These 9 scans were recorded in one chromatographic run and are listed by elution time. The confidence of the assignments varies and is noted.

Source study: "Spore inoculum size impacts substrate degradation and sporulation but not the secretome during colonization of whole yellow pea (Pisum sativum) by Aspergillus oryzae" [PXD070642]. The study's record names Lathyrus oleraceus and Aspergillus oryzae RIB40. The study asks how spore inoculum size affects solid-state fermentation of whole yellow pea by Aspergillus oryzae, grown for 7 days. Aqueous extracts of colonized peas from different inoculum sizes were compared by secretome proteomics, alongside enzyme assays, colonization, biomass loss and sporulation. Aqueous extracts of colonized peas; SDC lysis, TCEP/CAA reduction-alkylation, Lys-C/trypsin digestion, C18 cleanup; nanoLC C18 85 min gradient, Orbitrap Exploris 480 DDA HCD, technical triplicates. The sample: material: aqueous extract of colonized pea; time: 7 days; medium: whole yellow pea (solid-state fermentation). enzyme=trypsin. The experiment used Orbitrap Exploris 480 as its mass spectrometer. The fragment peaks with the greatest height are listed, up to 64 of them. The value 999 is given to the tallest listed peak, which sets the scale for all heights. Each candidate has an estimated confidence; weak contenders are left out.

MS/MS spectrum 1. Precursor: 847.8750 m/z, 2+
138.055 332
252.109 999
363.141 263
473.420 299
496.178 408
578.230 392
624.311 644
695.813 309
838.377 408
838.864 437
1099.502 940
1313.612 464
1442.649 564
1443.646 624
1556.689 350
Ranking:
#1 HNEDVGTTTDTANYR picked at isotope +1 [90%]
Ion assignments:
252.109,b2
363.141,b3-H2O
496.178,b4
578.230,b5-NH3
624.311,y5
838.377,parent-H2O²⁺
838.864,parent-NH3²⁺
1099.502,y10
1313.612,y12
1442.649,y13
1443.646,y13 isotope
1556.689,y14

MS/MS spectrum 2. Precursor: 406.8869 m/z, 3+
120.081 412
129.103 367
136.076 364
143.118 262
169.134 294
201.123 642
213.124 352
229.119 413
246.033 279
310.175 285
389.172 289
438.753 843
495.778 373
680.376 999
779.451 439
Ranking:
#1 VENPVETFRK [90%]
Ion assignments:
120.081,imm. F
129.103,y1-H2O
201.123,a2
229.119,b2
438.753,y7²⁺
495.778,y8²⁺
680.376,y5
779.451,y6

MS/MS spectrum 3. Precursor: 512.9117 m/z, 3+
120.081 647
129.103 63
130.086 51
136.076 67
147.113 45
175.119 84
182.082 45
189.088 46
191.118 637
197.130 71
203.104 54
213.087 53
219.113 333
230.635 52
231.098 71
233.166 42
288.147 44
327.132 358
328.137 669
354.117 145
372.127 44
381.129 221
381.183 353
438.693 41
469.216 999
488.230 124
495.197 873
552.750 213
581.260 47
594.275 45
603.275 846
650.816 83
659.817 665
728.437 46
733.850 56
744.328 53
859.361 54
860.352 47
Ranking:
#1 AFLTEVDGEDRER [99%]
Ion assignments:
120.081,imm. F
175.119,y1
191.118,a2
203.104,int TE-CO
213.087,int TE-H2O
219.113,b2
230.635,y3²⁺
231.098,int TE
288.147,y4²⁺
381.183,y6²⁺
438.693,y7²⁺
488.230,y8²⁺
552.750,y9²⁺
594.275,y10-H2O²⁺
603.275,y10²⁺
650.816,y11-H2O²⁺
659.817,y11²⁺
744.328,y6-NH3
859.361,y7-NH3

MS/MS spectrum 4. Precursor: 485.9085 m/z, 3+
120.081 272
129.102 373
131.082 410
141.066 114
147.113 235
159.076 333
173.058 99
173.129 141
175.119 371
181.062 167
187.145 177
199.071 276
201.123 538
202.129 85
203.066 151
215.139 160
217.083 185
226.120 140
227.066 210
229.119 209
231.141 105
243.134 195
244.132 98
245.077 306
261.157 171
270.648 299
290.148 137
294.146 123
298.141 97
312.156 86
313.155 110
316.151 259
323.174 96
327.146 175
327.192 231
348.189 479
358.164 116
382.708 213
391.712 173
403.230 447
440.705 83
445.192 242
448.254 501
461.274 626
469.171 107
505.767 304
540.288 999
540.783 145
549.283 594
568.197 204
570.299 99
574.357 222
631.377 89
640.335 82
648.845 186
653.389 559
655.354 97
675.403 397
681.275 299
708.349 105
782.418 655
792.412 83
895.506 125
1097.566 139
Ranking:
#1 EDLSDLEIHLDR picked at isotope +1 [99%]
Ion assignments:
173.129,int LS-CO
175.119,y1
201.123,int LS
202.129,int LS isotope
203.066,int SD
215.139,int LE-CO
217.083,a2
227.066,b2-H2O
229.119,int DL
243.134,int LE
245.077,b2
270.648,y4²⁺
290.148,y2
298.141,int DLS-H2O
316.151,int DLS
327.192,y5²⁺
358.164,b3
382.708,y6-H2O²⁺
391.712,y6²⁺
403.230,y3
445.192,b4
448.254,y7²⁺
505.767,y8²⁺
540.288,y4
549.283,y9²⁺
782.418,y6
895.506,y7
1097.566,y9

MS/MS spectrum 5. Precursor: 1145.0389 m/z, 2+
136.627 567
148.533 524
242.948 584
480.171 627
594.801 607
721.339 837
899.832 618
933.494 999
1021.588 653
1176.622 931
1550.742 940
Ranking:
#1 FAANGNYGSETTAAVINNFNGR picked at isotope +1 [55%]
Ion assignments:
721.339,y6
933.494,y8
1176.622,y11
1550.742,y15

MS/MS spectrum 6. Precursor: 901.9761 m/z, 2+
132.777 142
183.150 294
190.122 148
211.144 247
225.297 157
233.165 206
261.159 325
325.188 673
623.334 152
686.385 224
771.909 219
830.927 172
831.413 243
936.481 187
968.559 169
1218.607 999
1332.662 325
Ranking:
#1 FIPLNPNAYSPNTLNK [90%]
Ion assignments:
183.150,int IP-CO
211.144,int IP
233.165,a2
261.159,b2
325.188,int PLN
686.385,y6
771.909,y14²⁺
936.481,y8
1218.607,y11
1332.662,y12

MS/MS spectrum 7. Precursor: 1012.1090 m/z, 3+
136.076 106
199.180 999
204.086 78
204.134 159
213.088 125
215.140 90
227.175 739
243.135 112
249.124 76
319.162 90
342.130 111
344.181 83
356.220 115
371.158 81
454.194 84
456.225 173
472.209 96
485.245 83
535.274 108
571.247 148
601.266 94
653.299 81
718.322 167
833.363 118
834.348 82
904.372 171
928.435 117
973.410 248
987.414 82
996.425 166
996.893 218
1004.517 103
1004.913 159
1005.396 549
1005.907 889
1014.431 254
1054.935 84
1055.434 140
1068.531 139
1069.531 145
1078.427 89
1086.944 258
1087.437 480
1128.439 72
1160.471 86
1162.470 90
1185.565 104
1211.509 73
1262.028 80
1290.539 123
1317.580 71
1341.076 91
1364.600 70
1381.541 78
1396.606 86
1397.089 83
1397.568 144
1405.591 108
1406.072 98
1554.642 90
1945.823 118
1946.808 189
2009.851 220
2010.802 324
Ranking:
#1 ILETGTTFYPEDNGVW[Dioxidation]QM[Oxidation]ADFDHDGK [40%]
Ion assignments:
136.076,imm. Y
199.180,a2
204.134,y2
227.175,b2
319.162,y3
342.130,int PED
344.181,int LET
356.220,b3
456.225,y4
571.247,y5
718.322,y6
833.363,y7
834.348,y14²⁺
904.372,y8
1004.913,y17²⁺
1162.470,y10-NH3
1397.568,y11

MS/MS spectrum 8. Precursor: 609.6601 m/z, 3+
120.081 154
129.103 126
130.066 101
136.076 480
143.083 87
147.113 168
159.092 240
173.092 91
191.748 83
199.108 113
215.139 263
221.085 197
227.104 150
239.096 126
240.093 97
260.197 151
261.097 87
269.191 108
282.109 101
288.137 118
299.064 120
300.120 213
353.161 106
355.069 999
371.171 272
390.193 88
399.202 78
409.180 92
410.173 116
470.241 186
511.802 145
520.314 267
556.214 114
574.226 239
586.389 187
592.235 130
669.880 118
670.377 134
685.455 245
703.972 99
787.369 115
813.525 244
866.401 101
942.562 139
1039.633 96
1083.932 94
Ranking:
#1 WTTVPSDPEQVNIVLK picked at isotope +1 [99%]
Ion assignments:
129.103,y1-H2O
147.113,y1
159.092,imm. W
260.197,y2
282.109,int PSD-H2O
288.137,b2
300.120,int PSD
371.171,b3-H2O
470.241,b4-H2O
511.802,y9-NH3²⁺
520.314,y9²⁺
586.389,y5
669.880,y12²⁺
670.377,y12²⁺ isotope
685.455,y6
787.369,b7
813.525,y7
866.401,b8-H2O
942.562,y8
1039.633,y9

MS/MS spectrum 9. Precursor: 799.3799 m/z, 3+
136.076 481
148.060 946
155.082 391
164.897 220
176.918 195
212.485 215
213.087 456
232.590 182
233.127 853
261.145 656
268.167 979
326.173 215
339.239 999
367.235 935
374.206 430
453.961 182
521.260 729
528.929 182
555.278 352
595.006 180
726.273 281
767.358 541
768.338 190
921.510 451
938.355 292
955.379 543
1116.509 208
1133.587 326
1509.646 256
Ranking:
#1 GPLVPDLTQPDPNSNSNEPYLE [90%]
Ion assignments:
136.076,imm. Y
148.060,y1
155.082,b2
213.087,int PD
261.145,y2
268.167,b3
326.173,int PDL
339.239,a4
367.235,b4
374.206,int PYL
521.260,y4
555.278,int PDLTQ
921.510,b9
1133.587,b11